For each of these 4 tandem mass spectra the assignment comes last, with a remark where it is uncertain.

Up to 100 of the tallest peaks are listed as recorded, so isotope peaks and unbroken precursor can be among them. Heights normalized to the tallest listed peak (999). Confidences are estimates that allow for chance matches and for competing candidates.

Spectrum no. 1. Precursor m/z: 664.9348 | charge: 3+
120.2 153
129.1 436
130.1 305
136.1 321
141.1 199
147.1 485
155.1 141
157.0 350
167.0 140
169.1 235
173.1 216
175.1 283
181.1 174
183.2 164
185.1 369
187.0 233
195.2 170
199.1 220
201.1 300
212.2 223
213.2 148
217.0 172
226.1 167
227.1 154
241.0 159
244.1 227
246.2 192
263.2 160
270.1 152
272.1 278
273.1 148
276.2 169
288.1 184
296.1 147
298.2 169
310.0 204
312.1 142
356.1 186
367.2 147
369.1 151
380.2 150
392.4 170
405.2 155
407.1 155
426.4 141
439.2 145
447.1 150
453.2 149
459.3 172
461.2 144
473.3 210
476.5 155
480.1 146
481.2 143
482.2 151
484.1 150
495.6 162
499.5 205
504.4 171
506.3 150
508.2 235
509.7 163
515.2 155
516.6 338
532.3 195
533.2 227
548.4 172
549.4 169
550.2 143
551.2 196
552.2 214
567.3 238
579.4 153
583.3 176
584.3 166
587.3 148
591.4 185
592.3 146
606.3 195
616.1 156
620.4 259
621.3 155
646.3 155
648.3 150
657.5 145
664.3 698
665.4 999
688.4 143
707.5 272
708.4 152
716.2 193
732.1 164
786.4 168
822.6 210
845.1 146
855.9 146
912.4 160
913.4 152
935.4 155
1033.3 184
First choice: IAFDAESEPNNSS[Phospho]GSMEK (low); alternatively IAFDAESEPNNSSGS[Phospho]MEK (low); alternatively IAFDAESEPNNS[Phospho]SGSMEK (very low)
Protein match: Engulfment and cell motility protein 1 (Elmo1, Q8BPU7)
Position in protein: 330-347
Annotation, assuming the first:
120.2 imm. F
147.1 y1+
185.1 b2+
276.2 y2+
407.1 y3+
551.2 y5+
1033.3 y9+

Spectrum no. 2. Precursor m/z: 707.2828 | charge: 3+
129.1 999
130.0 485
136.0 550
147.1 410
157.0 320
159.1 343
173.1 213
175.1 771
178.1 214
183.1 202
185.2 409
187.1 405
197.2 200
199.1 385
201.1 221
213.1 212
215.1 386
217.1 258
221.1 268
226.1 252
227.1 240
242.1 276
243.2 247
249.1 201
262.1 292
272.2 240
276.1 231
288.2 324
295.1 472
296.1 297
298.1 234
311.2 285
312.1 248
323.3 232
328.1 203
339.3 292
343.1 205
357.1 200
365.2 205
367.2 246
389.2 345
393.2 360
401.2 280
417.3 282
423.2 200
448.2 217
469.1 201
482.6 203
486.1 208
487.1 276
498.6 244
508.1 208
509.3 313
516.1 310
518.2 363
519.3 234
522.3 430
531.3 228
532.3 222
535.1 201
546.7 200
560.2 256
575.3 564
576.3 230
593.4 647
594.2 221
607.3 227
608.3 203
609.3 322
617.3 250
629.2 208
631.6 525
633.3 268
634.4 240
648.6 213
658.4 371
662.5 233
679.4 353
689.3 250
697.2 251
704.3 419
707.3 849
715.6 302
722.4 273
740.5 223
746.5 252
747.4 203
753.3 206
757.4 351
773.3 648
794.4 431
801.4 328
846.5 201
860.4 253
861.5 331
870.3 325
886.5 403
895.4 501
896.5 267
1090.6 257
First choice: none found

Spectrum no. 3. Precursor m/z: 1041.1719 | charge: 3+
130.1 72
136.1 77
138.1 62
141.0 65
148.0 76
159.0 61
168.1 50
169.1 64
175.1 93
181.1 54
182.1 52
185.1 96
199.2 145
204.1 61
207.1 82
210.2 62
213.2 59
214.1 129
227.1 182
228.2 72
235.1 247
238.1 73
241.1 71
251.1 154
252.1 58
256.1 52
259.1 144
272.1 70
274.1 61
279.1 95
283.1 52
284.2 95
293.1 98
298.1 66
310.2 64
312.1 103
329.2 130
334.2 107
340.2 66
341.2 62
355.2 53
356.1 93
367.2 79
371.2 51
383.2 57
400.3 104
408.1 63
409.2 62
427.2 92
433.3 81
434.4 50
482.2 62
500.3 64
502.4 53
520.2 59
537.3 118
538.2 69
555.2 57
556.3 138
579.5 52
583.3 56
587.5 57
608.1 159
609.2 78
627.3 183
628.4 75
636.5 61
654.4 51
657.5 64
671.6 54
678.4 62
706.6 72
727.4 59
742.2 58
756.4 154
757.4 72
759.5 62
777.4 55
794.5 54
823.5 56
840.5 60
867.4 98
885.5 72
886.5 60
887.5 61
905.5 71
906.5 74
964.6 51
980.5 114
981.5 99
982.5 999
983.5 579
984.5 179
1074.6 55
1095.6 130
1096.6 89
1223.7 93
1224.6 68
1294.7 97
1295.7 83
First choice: TT[Phospho]PEGSELNIPHVVSWAQIPEEAGVAPGR (moderate); alternatively TTPEGSELNIPHVVS[Phospho]WAQIPEEAGVAPGR (very low); alternatively TTPEGS[Phospho]ELNIPHVVSWAQIPEEAGVAPGR (very low); alternatively T[Phospho]TPEGSELNIPHVVSWAQIPEEAGVAPGR (very low)
Protein match: Calmodulin-regulated spectrin-associated protein 2 (Camsap2, Q8C1B1)
Position in protein: 697-725
Annotation, assuming the first:
159.0 imm. W
175.1 y1+
185.1 b2-H3PO4+
214.1 y2-H2O+
283.1 b2+
312.1 y3-NH3+
329.2 y3+
383.2 y4-NH3+
400.3 y4+
555.2 b6-H3PO4+
556.3 y6+
627.3 y7+
628.4 y7+ M+1
756.4 y8+
757.4 y8+ M+1
867.4 y9-H2O+
885.5 y9+
982.5 y10+
983.5 y10+ M+1
1095.6 y11+
1096.6 y11+ M+1
1223.7 y12+
1224.6 y12+ M+1
1294.7 y13+
1295.7 y13+ M+1

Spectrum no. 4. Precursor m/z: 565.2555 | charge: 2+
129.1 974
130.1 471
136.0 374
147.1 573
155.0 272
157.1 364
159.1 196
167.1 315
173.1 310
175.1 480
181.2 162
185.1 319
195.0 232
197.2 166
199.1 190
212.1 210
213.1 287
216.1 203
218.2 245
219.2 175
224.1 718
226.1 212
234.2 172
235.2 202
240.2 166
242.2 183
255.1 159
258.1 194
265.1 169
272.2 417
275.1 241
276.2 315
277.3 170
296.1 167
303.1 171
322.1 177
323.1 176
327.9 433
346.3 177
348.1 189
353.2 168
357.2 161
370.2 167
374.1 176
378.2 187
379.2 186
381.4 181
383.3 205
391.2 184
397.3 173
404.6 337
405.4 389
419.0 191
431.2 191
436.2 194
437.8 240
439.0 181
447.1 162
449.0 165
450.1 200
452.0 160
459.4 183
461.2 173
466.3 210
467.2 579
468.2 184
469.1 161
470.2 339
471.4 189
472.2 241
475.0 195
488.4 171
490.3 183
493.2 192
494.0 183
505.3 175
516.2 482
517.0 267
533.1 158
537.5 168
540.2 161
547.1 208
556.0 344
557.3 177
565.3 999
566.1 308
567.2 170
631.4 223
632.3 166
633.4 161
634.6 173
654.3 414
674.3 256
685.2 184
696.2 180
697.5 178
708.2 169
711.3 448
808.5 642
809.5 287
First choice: S[Phospho]PGPGPSPTPR (very high)
Bonds covered: 8 of 10
Protein match: Calmodulin-regulated spectrin-associated protein 3 (Camsap3, Q80VC9)
Position in protein: 767-777
Residues the ladder does not order: S1-P2, P8-T9
Annotation:
157.1 y1-H2O+
167.1 b2-H3PO4+
175.1 y1+
224.1 b3-H3PO4+
265.1 b2+
272.2 y2+
322.1 b3+
327.9 y6++
378.2 b5-H3PO4+
391.2 a4+
404.6 y8++
470.2 y4+
516.2 precursor-H3PO4++
540.2 y5-NH3+
556.0 precursor-H2O++
557.3 y5+
654.3 y6+
711.3 y7+
808.5 y8+
809.5 y8+ M+1

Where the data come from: The sample originates from Mus musculus. What were the spectra measured on? Orbitrap Fusion Lumos. MS2 resolution: low (0.5 m/z tolerance).